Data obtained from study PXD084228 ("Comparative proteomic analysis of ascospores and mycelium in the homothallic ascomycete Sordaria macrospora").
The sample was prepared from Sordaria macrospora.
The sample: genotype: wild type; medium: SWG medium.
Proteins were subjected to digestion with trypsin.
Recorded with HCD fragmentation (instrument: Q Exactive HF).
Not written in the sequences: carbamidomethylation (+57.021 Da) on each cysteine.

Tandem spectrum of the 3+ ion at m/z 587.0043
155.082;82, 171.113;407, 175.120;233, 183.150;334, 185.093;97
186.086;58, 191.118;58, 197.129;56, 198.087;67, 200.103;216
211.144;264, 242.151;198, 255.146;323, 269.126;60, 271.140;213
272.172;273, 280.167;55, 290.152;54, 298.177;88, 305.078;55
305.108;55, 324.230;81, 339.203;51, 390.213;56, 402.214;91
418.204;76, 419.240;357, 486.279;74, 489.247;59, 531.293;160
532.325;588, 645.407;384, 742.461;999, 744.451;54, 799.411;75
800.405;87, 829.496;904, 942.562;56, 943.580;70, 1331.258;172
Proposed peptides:
1. IGAAAFANTLSPLIFPR [0.99]
Mods: none; Elemental formula: C83H131N21O21; Precursor mass error: +4.7 ppm; Intensity explained: 84%; Taxon: Sordaria macrospora
Peak labels: y1 +R = 175.120; y2 +P = 272.172; y3 +F = 419.240; y4 +I = 532.325; y5 +L = 645.407; y6 +P = 742.461; y7 +S = 829.496; b2 +IG = 171.113; b3 +A = 242.151; b6 +AAF = 531.293; y2-NH3 = 255.146; y3-NH3 = 402.214; b9-H2O = 799.411; internal PL-CO = 183.150; internal SP = 185.093; internal AN = 186.086; internal GAA = 200.103; internal PL = 211.144; internal GAAA = 271.140; internal LSP-H2O = 280.167; internal AAF = 290.152; internal LSP = 298.177; internal PLI = 324.230